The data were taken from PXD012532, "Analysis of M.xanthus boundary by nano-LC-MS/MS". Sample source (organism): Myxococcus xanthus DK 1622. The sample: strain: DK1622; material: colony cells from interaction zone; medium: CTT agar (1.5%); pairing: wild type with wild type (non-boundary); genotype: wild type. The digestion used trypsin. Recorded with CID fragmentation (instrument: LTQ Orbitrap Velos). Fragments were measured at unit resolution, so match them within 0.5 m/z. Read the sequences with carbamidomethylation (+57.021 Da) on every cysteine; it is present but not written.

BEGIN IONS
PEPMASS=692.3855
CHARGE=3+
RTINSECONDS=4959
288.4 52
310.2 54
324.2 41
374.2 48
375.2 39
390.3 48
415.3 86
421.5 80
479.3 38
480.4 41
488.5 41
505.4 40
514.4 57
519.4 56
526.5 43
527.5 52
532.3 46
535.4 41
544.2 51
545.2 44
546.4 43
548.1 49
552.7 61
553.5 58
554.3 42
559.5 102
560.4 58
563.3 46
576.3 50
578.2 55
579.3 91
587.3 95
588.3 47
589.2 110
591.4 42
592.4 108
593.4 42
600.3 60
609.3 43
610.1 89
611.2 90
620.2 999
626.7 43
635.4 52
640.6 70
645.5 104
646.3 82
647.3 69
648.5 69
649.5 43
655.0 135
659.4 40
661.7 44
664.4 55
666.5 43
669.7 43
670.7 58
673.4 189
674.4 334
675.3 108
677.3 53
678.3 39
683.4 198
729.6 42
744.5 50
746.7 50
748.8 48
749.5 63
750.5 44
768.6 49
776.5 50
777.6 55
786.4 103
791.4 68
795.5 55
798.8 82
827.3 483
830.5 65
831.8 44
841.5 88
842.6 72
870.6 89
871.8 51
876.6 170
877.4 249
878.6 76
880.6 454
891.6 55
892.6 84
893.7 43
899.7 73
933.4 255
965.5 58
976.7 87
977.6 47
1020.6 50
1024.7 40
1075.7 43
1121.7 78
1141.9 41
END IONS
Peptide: LPIVGVSEFPHLGETPVQR (99%)
Formula: C95H151N25O27
Monoisotopic mass: 2074.1211 Da
Precursor mass error: +6.5 ppm
Share of listed intensity explained: 20%
Cleavages seen: 11 of 18
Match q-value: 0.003
Species: Myxococcus xanthus
Assigned peaks: 324.2 b3, 480.4 b5, 579.3 b6, 589.2 b11^2+, 600.3 y5, 645.5 b12^2+, 655.0 y18^3+, 666.5 b7, 786.4 y7, 795.5 b8, 798.8 y14^2+, 827.3 y15^2+, 876.6 y16^2+, 933.4 y17^2+